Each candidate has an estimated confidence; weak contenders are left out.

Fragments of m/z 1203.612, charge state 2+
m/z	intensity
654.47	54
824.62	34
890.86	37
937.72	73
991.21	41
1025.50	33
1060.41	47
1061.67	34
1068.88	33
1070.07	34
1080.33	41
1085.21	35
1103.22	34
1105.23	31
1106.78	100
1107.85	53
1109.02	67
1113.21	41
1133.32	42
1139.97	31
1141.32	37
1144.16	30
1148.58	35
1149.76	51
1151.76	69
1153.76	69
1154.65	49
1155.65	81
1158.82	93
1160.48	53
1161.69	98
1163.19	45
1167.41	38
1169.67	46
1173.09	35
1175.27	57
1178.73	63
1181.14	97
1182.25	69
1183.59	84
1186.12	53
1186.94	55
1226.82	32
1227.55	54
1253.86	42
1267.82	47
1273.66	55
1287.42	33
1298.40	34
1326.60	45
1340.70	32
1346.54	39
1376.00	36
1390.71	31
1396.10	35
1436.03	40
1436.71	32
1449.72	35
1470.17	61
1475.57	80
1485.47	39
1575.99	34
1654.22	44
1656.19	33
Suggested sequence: [+42.0106]-ASSGHTAVAITDNPATESSPLLPK
Chance of being right: 90%
Modifications: acetylation on the N-terminus | Formula: C103H168N28O38 | Matched intensity: 18% | Bonds covered: 6 of 23 | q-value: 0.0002 | Source protein: Amino acid transporter transmembrane domain-containing protein (SELMODRAFT_230448, D8R1D1) | Location: 2-25 | Species: Selaginella moellendorffii | Neutral mass: 2405.209 Da
Ions assigned:
654.47 → b7+ or y6+
824.62 → b9+
937.72 → b10+
1060.41 → y21++
1139.97 → y11+
1153.76 → b12+
1154.65 → b12+ isotope
1253.86 → y12+
1267.82 → b13+
1470.17 → y14+
1654.22 → y16+

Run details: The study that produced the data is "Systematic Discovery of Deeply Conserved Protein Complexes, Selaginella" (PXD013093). Sample organism: Selaginella moellendorffii. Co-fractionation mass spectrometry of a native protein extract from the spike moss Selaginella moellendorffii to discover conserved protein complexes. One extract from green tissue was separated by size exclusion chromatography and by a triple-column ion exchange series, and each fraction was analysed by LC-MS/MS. Protein cleavage by trypsin. Spectra were acquired on Orbitrap Fusion Lumos. MS2 resolution: low (0.5 m/z tolerance).